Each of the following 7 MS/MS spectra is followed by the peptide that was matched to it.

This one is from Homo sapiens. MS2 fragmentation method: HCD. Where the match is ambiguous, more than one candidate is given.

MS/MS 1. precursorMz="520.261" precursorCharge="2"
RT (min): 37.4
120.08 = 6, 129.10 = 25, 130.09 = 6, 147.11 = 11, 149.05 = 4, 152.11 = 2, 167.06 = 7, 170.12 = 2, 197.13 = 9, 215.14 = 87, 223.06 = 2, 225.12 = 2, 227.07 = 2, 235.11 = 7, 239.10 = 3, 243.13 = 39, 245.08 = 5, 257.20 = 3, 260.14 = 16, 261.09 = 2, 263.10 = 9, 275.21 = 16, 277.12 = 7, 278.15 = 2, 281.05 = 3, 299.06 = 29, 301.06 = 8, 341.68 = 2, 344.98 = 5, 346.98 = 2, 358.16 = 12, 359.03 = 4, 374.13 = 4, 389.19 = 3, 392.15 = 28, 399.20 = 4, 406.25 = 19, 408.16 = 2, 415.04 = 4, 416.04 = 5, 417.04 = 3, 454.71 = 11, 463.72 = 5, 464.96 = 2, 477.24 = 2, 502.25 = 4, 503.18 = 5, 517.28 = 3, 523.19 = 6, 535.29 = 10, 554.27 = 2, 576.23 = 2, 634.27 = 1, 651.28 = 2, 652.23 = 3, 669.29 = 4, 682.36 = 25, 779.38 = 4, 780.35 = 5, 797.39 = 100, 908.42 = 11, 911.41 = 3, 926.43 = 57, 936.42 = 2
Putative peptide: LEDFEMKK (confidence 99%)
Explained intensity: 81% | Bonds covered: 7 of 7 | Protein: ATP-binding cassette sub-family F member 2 (ABCF2, Q9UG63) | Residues whose order the peaks leave open: none
Fragment assignments: y1 147.11, y2 275.21, y3 406.25, y4 535.29, y5 682.36, y5^2 341.68, y6 797.39, y6^2 399.20, y7 926.43, y7^2 463.72, b2 243.13, b3 358.16, b5 634.27, y1-18 129.10, y1-17 130.09, y2-18 257.20, y4-18 517.28, y6-18 779.38, y7-18 908.42, y7-18^2 454.71, b2-18 225.12, a2 215.14, int(ED-18) 227.07, int(DF-28) 235.11, int(ED) 245.08, int(MK) 260.14, int(EM) 261.09, int(DF) 263.10, int(FE) 277.12, int(EDF-18) 374.13, int(EMK) 389.19, int(EDF) 392.15, int(FEM) 408.16, int(DFEM) 523.19, imm. F 120.08

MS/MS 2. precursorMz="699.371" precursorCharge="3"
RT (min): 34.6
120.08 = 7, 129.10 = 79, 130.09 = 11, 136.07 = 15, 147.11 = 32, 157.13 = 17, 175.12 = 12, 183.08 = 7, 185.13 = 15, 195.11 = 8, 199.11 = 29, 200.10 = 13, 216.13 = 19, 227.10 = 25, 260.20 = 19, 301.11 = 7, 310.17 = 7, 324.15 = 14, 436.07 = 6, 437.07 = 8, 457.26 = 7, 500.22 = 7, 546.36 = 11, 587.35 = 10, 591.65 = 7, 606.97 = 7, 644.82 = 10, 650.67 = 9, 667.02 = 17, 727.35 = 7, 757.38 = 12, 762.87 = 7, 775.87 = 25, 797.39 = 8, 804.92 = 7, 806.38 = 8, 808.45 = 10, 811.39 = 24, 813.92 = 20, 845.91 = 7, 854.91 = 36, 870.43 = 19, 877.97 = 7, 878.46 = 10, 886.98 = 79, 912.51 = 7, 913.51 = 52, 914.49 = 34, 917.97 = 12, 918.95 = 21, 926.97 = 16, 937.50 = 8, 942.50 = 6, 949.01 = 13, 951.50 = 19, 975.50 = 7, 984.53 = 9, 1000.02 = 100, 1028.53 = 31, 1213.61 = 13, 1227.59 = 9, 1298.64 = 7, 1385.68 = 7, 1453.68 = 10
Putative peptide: PPEPERPKEVEFDASKIK (confidence 99%)
Explained intensity: 59% | Bonds covered: 10 of 17 | Protein: Myosin light chain 3 (MYL3, P08590) | Residues whose order the peaks leave open: P4-V10, F12-D13
Fragment assignments: y1 147.11, y2 260.20, y5 546.36, y7 808.45, y8 937.50, y15^2 886.98, y15^3 591.65, y16^2 951.50, y17^2 1000.02, y17^3 667.02, b2 195.11, b3 324.15, b11^2 644.82, b13^2 775.87, b14^2 811.39, b15^2 854.91, b16^2 918.95, b17^2 975.50, y1-18 129.10, y1-17 130.09, y15-18^2 877.97, y15-17^2 878.46, y16-18^2 942.50, b15-18^2 845.91, int(PE-28) 199.11, int(SK) 216.13, int(PE) 227.10, imm. F 120.08

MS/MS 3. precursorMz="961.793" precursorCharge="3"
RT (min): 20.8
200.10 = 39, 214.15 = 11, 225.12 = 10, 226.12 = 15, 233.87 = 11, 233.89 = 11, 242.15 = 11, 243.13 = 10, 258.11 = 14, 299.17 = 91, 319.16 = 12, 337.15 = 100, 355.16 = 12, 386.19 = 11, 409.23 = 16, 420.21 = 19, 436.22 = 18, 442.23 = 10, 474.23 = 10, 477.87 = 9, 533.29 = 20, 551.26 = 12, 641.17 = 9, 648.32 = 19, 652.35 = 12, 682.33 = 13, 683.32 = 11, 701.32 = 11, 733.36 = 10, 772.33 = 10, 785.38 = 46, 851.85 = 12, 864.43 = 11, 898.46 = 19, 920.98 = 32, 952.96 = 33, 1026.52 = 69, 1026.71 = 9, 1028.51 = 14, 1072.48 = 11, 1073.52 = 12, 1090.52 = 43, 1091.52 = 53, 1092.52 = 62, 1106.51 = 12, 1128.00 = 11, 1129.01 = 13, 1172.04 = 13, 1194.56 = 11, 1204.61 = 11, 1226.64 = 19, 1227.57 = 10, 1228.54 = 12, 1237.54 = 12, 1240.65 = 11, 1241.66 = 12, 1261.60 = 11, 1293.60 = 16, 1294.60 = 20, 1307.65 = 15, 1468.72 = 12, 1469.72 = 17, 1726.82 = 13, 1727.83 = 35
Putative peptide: VAQLEAQC(cam)QEPC(cam)KDTVQIHDITGKD (confidence 99%)
Explained intensity: 41% | Bonds covered: 12 of 24 | Protein: Fibrinogen gamma chain (FGG, P02679) | Residues whose order the peaks leave open: V1-Q3, L4-E5, A6-Q7, C8-E10, P11-D14, T15-V16, G23-D25
Fragment assignments: y3 319.16, y4 420.21, y5 533.29, y6 648.32, y7 785.38, y8 898.46, y9 1026.52, y11 1226.64, y15 1726.82, y18^2 1072.48, y20^2 1172.04, b3 299.17, y19-17^2 1128.00, y21-18^2 1227.57, b11-17 1237.54, int(QEP-18) 337.15, int(QEP) 355.16, int(PC(cam)K) 386.19, int(AQLE) 442.23, int(PC(cam)KDTV) 701.32

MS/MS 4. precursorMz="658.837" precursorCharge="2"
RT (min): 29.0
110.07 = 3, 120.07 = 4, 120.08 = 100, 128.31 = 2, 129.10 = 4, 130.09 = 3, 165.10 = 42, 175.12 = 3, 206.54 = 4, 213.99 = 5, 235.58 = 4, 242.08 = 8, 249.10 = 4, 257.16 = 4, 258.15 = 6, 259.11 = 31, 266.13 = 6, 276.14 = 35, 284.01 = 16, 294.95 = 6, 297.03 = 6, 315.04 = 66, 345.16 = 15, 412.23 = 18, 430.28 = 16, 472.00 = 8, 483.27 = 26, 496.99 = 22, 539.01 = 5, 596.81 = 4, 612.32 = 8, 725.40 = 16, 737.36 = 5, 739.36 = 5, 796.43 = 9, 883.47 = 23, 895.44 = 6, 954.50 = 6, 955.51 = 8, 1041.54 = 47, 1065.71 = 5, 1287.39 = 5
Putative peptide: FQSASALEAHQK (confidence 99%)
Explained intensity: 58% | Bonds covered: 8 of 11 | Protein: Zinc finger and SCAN domain-containing protein 22 (ZSCAN22, P10073) | Residues whose order the peaks leave open: F1-Q2, H10-K12
Fragment assignments: y3 412.23, y4 483.27, y5 612.32, y6 725.40, y7 796.43, y8 883.47, y9 954.50, y10 1041.54, b2 276.14, y1-18 129.10, y1-17 130.09, y2-18 257.16, y2-17 258.15, b2-17 259.11, b3-18 345.16, int(HQ) 266.13, imm. H 110.07, imm. F 120.08

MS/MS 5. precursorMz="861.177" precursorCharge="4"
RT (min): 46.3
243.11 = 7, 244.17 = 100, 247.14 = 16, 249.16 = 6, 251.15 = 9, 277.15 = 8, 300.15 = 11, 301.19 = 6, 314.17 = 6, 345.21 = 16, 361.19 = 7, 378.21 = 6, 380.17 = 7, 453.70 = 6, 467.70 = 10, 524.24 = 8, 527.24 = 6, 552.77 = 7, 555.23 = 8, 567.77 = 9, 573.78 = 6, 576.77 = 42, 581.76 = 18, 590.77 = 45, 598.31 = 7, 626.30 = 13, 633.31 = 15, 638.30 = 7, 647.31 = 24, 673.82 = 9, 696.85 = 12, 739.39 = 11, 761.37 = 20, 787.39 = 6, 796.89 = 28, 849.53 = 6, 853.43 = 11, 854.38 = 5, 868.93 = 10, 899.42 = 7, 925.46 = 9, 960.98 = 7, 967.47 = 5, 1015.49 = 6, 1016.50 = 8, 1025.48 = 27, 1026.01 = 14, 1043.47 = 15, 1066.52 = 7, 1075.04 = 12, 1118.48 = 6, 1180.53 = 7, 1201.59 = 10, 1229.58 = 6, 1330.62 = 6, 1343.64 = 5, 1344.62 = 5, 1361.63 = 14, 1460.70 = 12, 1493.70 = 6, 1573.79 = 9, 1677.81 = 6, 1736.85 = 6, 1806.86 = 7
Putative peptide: FVNQHLC(cam)GSHLVEALYLVC(cam)GERGFFYTPK (confidence 99%)
Explained intensity: 67% | Bonds covered: 18 of 28 | Residues whose order the peaks leave open: F1-V2, Q4-H5, G8-S9, G20-Y26, P28-K29
Fragment assignments: y2 244.17, y3 345.21, y10 1201.59, y11 1361.63, y12 1460.70, y13 1573.79, y13^2 787.39, y14 1736.85, y14^2 868.93, y15^2 925.46, y16^2 960.98, y18^2 1075.04, b2 247.14, b3 361.19, b5 626.30, b6 739.39, b7 899.42, b9 1043.47, b10 1180.53, b10^2 590.77, b11^2 647.31, b12^2 696.85, b13^2 761.37, b14^2 796.89, b15^2 853.43, y11-17 1344.62, y17-18^2 1016.50, b10-18^2 581.76, a5 598.31, int(NQ) 243.11, int(LY-28) 249.16, int(HL) 251.15, int(LY) 277.15, int(VEA) 300.15, int(EAL) 314.17, int(NQH) 380.17

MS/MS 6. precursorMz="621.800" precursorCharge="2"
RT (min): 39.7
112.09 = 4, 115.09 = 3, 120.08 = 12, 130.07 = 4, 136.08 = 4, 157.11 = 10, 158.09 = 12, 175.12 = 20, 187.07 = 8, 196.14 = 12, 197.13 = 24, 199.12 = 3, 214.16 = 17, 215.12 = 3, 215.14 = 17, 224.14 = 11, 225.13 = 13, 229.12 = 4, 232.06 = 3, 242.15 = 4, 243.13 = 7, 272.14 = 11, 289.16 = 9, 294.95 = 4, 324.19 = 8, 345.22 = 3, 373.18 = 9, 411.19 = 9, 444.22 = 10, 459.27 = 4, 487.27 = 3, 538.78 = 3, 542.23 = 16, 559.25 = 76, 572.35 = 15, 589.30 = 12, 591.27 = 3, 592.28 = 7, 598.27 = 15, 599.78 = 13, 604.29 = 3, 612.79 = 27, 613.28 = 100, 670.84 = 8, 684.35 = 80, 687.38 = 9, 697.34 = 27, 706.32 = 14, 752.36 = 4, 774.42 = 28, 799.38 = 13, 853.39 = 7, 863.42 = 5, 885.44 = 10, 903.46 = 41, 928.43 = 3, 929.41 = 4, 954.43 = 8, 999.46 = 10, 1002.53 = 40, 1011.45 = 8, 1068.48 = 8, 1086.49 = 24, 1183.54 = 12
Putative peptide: RSAEDFFTGGR (confidence 99%)
Explained intensity: 54% | Bonds covered: 10 of 10 | Protein: Sodium/iodide cotransporter (SLC5A5, Q92911) | Residues whose order the peaks leave open: none
Fragment assignments: y1 175.12, y3 289.16, y6 684.35, y7 799.38, y8 928.43, y9 999.46, y10 1086.49, b4 444.22, b5 559.25, b6 706.32, b7 853.39, b8 954.43, b9 1011.45, b10 1068.48, y1-18 157.11, y1-17 158.09, y2-17 215.12, y3-17 272.14, y4-17 373.18, b5-17 542.23, p-18^2 612.79, p-17^2 613.28, imm. R-17 112.09, imm. F 120.08

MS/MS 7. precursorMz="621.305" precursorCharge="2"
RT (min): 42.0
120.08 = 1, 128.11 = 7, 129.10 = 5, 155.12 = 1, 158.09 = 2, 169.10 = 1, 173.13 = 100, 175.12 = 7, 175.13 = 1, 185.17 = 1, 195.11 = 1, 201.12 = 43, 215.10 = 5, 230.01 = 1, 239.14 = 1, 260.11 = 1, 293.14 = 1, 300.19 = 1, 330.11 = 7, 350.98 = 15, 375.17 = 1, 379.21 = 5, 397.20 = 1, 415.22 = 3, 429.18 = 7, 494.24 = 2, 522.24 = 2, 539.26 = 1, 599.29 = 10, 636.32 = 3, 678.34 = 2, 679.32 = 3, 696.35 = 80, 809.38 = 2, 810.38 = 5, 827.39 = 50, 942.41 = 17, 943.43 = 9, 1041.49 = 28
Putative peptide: TVVDMPGYGFR (confidence 99%)
Explained intensity: 82% | Bonds covered: 7 of 10 | Protein: GTP-binding protein 8 (GTPBP8, Q8N3Z3) | Residues whose order the peaks leave open: T1-V2, G7-Y8, G9-F10
Fragment assignments: y1 175.12, y3 379.21, y5 599.29, y6 696.35, y7 827.39, y8 942.41, y9 1041.49, b2 201.12, b3 300.19, b4 415.22, y1-17 158.09, y6-17 679.32, a2 173.13, int(VD) 215.10, int(PGYG) 375.17, int(PGYGF) 522.24, imm. F 120.08